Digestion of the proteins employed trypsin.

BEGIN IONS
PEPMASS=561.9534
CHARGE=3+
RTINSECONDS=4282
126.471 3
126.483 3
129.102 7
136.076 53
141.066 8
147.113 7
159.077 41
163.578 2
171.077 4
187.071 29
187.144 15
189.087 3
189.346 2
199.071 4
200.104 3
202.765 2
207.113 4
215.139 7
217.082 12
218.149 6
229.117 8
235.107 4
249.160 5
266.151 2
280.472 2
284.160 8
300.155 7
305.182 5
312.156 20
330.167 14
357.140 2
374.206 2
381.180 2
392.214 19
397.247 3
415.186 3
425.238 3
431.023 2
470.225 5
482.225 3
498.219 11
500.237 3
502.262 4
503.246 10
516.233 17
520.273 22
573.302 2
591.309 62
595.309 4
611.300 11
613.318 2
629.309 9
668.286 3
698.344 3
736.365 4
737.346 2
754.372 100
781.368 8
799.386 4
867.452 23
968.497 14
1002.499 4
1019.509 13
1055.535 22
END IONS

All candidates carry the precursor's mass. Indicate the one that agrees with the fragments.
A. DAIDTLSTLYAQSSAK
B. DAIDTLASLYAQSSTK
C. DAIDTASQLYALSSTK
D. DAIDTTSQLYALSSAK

Final answer: A, DAIDTLSTLYAQSSAK. The matched b and y ions number 15 for A, 7 for B, 5 for C and 8 for D.

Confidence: confident, 99%
Fragment annotation: y1-18 129.10 | imm Y 136.08 | y1 147.11 | a2 159.08 | int(ST-18) 171.08 | b2 187.07 | int(TL-28) 187.14 | int(ST) 189.09 | int(DT-18) 199.07 | int(AQ) 200.10 | int(YA-28) 207.11 | int(TL) 215.14 | int(DT) 217.08 | y2 218.15 | int(ID) 229.12 | int(YA) 235.11 | b3 300.16 | y3 305.18 | int(IDT-18) 312.16 | int(IDT) 330.17 | y4-18 374.21 | y4 392.21 | b4 415.19 | b5-18 498.22 | y5-18 502.26 | y5-17 503.25 | b5 516.23 | y5 520.27 | y6-18 573.30 | y6 591.31 | b6-18 611.30 | b6 629.31 | y7-18 736.37 | y7-17 737.35 | y7 754.37 | b8-18 799.39 | y8 867.45 | y9 968.50 | y10 1055.54